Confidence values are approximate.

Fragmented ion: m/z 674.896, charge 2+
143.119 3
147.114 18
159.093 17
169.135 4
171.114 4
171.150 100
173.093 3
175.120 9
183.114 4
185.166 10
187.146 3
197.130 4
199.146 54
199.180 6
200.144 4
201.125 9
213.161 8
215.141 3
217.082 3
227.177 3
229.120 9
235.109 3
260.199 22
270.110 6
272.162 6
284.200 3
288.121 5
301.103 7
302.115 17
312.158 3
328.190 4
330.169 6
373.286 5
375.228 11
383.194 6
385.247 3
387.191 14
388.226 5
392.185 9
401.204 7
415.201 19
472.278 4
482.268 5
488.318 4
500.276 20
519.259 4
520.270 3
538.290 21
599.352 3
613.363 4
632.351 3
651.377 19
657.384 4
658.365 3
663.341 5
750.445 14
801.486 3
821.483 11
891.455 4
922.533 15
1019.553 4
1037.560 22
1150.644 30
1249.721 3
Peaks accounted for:
ion	m/z
y1	147.114
y2	260.199
y3	375.228
y4	538.290
y5	651.377
y6	750.445
y7	821.483
y8	922.533
y9	1037.560
y10	1150.644
y11	1249.721
b2	199.146
y9-H2O	1019.553
a2	171.150
AV-CO internal	143.119
AV internal	171.114
TA internal	173.093
VL-CO internal	185.166
LD-CO internal	201.125
VL internal	213.161
DT internal	217.082
LD internal	229.120
DTA-H2O internal	270.110
TAV internal	272.162
AVI internal	284.200
DTA internal	288.121
LDT-H2O internal	312.158
VLD internal	328.190
LDT internal	330.169
TAVI internal	385.247
DTAV internal	387.191
IYD internal	392.185
LDTA internal	401.204
Matches:
#1 VVLDTAVIYDLK, 99%
Theoretical neutral mass: 1347.7650 Da

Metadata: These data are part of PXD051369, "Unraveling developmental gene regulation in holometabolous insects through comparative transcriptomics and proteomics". The biological source of the sample is Bombyx mori. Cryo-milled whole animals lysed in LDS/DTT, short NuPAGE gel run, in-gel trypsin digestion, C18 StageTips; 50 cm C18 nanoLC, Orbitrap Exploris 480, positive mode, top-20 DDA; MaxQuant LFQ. Sample details: material: whole animal; time: egg, freshly laid (white); stage: egg. The proteins were cleaved with trypsin. The instrument in this experiment was Orbitrap Exploris 480; ions were fragmented by HCD.